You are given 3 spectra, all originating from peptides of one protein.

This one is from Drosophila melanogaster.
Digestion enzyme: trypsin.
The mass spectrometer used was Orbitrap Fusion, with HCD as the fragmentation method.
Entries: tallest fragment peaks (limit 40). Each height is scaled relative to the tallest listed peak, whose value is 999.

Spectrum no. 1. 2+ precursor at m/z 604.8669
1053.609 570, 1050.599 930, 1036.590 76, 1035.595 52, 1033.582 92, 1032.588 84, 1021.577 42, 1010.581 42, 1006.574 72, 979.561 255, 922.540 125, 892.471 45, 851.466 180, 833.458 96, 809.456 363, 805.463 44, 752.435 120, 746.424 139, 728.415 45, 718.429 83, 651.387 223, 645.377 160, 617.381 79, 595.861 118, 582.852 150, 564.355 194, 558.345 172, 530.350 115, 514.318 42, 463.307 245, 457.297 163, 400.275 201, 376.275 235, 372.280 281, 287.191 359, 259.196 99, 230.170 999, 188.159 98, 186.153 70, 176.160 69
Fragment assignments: 230.170 -> whole tag | 809.456 -> y6 | 287.191 -> b1 | 372.280 -> a2 | 463.307 -> y2 | 376.275 -> y1 | 651.387 -> y4 | 400.275 -> b2 | 564.355 -> y3 | 558.345 -> b4 | 457.297 -> b3 | 645.377 -> b5 | 746.424 -> b6 | 922.540 -> y7 | 752.435 -> y5 | 595.861 -> precursor-18(2+) | 530.350 -> a4 | 259.196 -> a1 | 833.458 -> b7 | 718.429 -> a6 | 617.381 -> a5 | 728.415 -> b6-18 | 805.463 -> a7
Proposed peptide: (tmt)-GLGTSTSK(tmt)
Estimated probability: 0.99
Other contenders: -

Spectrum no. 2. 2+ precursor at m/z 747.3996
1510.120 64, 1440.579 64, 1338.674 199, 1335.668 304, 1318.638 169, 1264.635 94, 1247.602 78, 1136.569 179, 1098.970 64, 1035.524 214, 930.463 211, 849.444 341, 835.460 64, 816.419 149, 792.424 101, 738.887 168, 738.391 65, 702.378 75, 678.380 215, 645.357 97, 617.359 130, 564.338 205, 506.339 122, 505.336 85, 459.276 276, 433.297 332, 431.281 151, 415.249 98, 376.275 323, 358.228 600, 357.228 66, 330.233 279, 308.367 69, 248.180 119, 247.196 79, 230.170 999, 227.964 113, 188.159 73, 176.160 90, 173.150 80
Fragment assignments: 230.170 -> whole tag | 358.228 -> b1 | 849.444 -> y6 | 433.297 -> y2 | 376.275 -> y1 | 330.233 -> a1 | 459.276 -> b2 | 678.380 -> y4 | 1035.524 -> y7 | 930.463 -> b6 | 564.338 -> y3 | 1136.569 -> y8 | 738.887 -> precursor-17(2+) | 431.281 -> a2 | 816.419 -> b5 | 617.359 -> a3 | 792.424 -> y5 | 645.357 -> b3 | 702.378 -> b4 | 738.391 -> precursor-18(2+)
Proposed peptide: (tmt)-QTWGNNMGK(tmt)
Estimated probability: 0.99
Other contenders: -

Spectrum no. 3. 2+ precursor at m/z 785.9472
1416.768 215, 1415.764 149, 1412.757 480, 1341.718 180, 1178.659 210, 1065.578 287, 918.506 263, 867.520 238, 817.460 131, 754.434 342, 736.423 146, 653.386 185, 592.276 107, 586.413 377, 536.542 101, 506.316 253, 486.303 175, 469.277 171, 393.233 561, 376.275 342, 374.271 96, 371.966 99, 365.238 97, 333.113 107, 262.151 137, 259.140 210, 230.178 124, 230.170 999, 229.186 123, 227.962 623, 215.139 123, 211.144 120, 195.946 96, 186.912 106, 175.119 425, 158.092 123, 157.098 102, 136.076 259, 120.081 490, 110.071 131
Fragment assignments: 230.170 -> whole tag | 393.233 -> b1 | 120.081 -> imm F | 175.119 -> y1 | 754.434 -> b4 | 1065.578 -> y9 | 918.506 -> y8 | 136.076 -> imm Y | 506.316 -> b2 | 867.520 -> b5 | 1178.659 -> y10 | 259.140 -> y2-17 | 653.386 -> b3 | 486.303 -> y4 | 469.277 -> y4-17 | 736.423 -> b4-18 | 817.460 -> y7 | 215.139 -> internal-TI | 158.092 -> y1-17 | 211.144 -> internal-PL | 365.238 -> a1
Proposed peptide: (tmt)-YIFTIMSPLTR
Estimated probability: 0.99
Other contenders: -

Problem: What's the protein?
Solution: DNA topoisomerase 2 (Top2, P15348).

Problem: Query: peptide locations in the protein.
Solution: QTWGNNMGK (173-181), GLGTSTSK (595-602), YIFTIMSPLTR (785-795).

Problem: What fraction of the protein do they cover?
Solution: 28 of 1447 amino acid residues (2%).